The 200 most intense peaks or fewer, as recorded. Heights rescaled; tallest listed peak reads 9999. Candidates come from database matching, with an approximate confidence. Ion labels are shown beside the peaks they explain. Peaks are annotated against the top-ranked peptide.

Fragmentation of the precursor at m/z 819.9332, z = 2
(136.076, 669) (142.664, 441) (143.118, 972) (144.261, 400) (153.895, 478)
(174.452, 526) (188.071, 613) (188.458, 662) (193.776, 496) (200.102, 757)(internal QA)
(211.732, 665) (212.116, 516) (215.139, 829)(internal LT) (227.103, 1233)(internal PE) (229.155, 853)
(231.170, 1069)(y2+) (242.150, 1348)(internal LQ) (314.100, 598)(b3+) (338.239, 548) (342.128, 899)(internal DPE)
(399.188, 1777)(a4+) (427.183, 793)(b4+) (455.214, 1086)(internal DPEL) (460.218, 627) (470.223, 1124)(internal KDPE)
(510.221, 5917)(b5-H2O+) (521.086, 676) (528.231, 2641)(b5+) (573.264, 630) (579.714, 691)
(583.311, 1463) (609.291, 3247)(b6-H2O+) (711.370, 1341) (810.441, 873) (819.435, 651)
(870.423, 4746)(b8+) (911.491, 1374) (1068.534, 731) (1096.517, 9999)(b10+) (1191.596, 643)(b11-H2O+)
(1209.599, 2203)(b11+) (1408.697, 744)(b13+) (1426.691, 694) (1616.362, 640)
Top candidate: (-17.03)-QSDLTVKDPELQAVL
Assignment confidence: confident
Modifications: cyclisation to pyroglutamate on the N-terminus | Theoretical neutral mass: 1637.8512 Da | Precursor error: +0.4 ppm | Bond coverage: 7 of 14 | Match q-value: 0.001 | Protein: Peptidase M24 domain-containing protein (CELE_W08E12.7, Q9N5B3) | Protein positions: 355-369 | Protein's organism: Caenorhabditis elegans | Residues whose order the peaks leave open: Q1-D3, V6-D8, P9-E10, Q12-A13, V14-L15

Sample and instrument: Sample organism: Caenorhabditis elegans. Conditions of this sample: strain: syp-4::ha(ie29); gfp::cosa-1(meIs8); genotype: HA-tagged SYP-4, GFP-tagged COSA-1; material: meiotic nuclei from germline; time: young adult (48 hours after L1); medium: peptone-enriched nematode growth medium with E. coli OP50; treatment: bait: anti-HA antibody (SYP-4::HA); extract: anti-HA immunoprecipitation, in-gel digestion. Digestion of the proteins employed chymotrypsin.